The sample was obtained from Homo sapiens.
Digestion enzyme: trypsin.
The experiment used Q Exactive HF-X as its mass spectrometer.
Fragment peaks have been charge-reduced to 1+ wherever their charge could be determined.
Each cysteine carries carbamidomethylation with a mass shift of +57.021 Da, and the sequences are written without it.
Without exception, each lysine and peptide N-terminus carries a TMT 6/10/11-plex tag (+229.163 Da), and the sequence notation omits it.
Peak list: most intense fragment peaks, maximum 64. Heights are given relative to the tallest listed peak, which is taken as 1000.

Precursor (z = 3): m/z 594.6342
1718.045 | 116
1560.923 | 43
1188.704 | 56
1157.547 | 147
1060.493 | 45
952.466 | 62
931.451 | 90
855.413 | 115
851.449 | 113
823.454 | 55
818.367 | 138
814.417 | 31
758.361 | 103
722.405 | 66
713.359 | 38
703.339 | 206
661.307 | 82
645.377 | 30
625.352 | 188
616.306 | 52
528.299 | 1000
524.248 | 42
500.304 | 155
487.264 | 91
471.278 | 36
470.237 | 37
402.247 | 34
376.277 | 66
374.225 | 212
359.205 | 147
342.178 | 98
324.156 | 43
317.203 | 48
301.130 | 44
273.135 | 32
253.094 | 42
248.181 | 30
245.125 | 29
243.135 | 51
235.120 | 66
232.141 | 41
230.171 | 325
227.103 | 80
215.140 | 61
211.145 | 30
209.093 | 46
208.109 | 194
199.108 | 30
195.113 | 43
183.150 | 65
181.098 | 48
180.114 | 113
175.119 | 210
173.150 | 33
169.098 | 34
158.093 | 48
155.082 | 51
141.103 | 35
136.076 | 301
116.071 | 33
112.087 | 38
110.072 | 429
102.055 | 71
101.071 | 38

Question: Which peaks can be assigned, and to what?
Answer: 175.119 (y1 +R) | 359.205 (y3 +PS) | 487.264 (y4 +Q) | 616.306 (y5 +E) | 703.339 (y6 +S) | 818.367 (y7 +D) | 931.451 (y8 +L) | 1060.493 (y9 +E) | 1157.547 (y10 +P) | 317.203 (b1 +S) | 374.225 (b2 +G) | 471.278 (b3 +P) | 528.299 (b4 +G) | 625.352 (b5 +P) | 722.405 (b6 +P) | 851.449 (b7 +E) | 158.093 (y1-NH3) | 245.125 (y2-NH3) | 342.178 (y3-NH3) | 470.237 (y4-NH3) | 500.304 (a4) | 823.454 (a7) | 155.082 (internal GP) | 195.113 (internal PP) | 199.108 (internal PE-CO) | 209.093 (internal PE-H2O) | 215.140 (internal EL-CO) | 227.103 (internal PE) | 243.135 (internal EL) | 324.156 (internal PPE) | 101.071 (imm(Q)) | 102.055 (imm(E)) | 112.087 (imm(R-NH3)) | 230.171 (whole tag)

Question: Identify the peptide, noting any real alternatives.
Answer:
#1 SGPGPPELDSEQPSR: 99%